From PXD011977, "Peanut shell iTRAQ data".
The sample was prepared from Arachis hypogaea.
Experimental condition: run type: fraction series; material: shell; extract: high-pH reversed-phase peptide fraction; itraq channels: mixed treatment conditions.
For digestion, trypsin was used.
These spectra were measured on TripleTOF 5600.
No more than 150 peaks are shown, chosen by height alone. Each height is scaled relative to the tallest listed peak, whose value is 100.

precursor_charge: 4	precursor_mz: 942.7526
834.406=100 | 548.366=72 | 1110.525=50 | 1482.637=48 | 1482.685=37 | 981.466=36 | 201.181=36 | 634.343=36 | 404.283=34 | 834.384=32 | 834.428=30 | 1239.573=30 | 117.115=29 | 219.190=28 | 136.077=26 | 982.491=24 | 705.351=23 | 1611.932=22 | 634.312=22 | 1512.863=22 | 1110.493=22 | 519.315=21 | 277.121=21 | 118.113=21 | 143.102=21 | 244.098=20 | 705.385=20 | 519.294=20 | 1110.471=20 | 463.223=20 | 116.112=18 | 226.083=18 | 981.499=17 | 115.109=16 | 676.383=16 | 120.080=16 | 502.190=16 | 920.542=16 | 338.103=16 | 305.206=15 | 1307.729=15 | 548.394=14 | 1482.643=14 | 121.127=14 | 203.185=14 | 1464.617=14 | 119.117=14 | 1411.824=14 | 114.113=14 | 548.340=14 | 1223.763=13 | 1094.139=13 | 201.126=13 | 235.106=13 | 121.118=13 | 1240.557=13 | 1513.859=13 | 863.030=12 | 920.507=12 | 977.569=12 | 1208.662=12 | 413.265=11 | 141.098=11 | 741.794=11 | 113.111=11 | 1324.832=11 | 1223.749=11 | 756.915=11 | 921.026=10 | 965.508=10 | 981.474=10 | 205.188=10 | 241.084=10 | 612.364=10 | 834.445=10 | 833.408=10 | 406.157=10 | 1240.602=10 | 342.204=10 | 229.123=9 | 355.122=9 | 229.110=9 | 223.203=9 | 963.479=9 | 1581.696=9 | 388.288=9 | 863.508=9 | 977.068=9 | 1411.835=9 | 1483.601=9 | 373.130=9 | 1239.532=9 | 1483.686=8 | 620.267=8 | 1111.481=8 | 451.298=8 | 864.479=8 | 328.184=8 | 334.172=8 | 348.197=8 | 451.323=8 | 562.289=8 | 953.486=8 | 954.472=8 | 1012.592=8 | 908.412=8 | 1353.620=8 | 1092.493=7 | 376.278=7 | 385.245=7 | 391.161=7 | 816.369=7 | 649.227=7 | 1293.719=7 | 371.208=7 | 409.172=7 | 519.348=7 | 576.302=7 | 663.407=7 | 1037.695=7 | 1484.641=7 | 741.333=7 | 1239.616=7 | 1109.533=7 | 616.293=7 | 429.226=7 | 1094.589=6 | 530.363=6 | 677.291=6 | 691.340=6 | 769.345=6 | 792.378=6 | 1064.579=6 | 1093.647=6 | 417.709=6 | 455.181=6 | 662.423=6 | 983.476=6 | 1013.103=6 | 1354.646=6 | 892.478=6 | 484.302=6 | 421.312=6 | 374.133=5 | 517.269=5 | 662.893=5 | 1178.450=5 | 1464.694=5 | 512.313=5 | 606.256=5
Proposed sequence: (+304.21)-VDDAEFEENEVYAIDIVTSTGEGK(+304.21)PK(+304.21)
Estimated confidence: 0.99
Modified residues: an iTRAQ 8-plex tag on the N-terminus, an iTRAQ 8-plex tag on K24 and an iTRAQ 8-plex tag on K26; Chemical formula: C145[13C]21H263N38[15N]3O57; Calculated monoisotopic mass: 3766.9557 Da; Explained intensity: 39%; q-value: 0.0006; Observed mass: 3766.981 Da; Order taken from the database: G21-E22, G23-K24
Interpreted peaks: y1 = 451.323, y2 = 548.366, y4 = 1037.695, y4(2+) = 519.348, y6 = 1223.763, y7 = 1324.832, y8 = 1411.835, y9 = 1512.863, y10 = 1611.932, y11(2+) = 863.030, y12(2+) = 920.542, y13(2+) = 977.068, y14(2+) = 1012.592, y15(2+) = 1094.139, b1 = 404.283, b2 = 519.315, b3 = 634.343, b4 = 705.385, b5 = 834.406, b6 = 981.474, b7 = 1110.525, b8 = 1239.573, b9 = 1353.620, b10 = 1482.643, b11 = 1581.696, y2-H2O = 530.363, b6-H2O = 963.479, b7-H2O = 1092.493, b10-H2O = 1464.617, a6 = 953.486, int. IDI = 342.204, int. EVYA = 463.223, Y immonium = 136.077, reporter = 113.111, reporter = 114.113, reporter = 115.109, reporter = 116.112, reporter = 117.115, reporter = 118.113, reporter = 119.117, reporter = 121.118, y13(2+) M+1 = 977.569, y9 M+1 = 1513.859